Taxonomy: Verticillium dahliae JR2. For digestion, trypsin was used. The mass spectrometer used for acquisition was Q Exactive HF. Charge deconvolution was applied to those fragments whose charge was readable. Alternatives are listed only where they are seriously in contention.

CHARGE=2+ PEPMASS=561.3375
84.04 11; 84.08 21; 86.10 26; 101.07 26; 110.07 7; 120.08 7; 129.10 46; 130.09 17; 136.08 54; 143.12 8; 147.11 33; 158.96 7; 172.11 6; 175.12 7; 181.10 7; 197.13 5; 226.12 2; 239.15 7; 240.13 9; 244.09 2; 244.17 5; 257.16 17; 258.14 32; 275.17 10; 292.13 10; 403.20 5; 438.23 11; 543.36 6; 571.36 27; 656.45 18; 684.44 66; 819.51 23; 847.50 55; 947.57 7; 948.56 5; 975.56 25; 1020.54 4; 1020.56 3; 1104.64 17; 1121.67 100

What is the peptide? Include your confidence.
1. RLSTILYQK	high, 99%

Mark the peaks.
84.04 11 [imm(Q-NH3)]; 84.08 21 [imm(K-NH3)]; 86.10 26 [imm(L/I)]; 101.07 26 [imm(Q)]; 110.07 7 [none]; 120.08 7 [none]; 129.10 46 [y1-H2O]; 130.09 17 [y1-NH3]; 136.08 54 [imm(Y)]; 143.12 8 [none]; 147.11 33 [y1]; 158.96 7 [none]; 172.11 6 [none]; 175.12 7 [none]; 181.10 7 [none]; 197.13 5 [none]; 226.12 2 [none]; 239.15 7 [none]; 240.13 9 [none]; 244.09 2 [none]; 244.17 5 [none]; 257.16 17 [y2-H2O]; 258.14 32 [y2-NH3]; 275.17 10 [y2]; 292.13 10 [internal YQ]; 403.20 5 [none]; 438.23 11 [y3]; 543.36 6 [a5]; 571.36 27 [b5]; 656.45 18 [a6]; 684.44 66 [b6]; 819.51 23 [a7]; 847.50 55 [b7]; 947.57 7 [a8]; 948.56 5 [none]; 975.56 25 [b8]; 1020.54 4 [none]; 1020.56 3 [none]; 1104.64 17 [none]; 1121.67 100 [precursor]

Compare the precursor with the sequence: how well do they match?
Error 0.0 ppm vs. calculated m/z 561.3375.

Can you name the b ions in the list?
b5, b6, b7 and b8.

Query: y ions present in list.
y1, y2 and y3.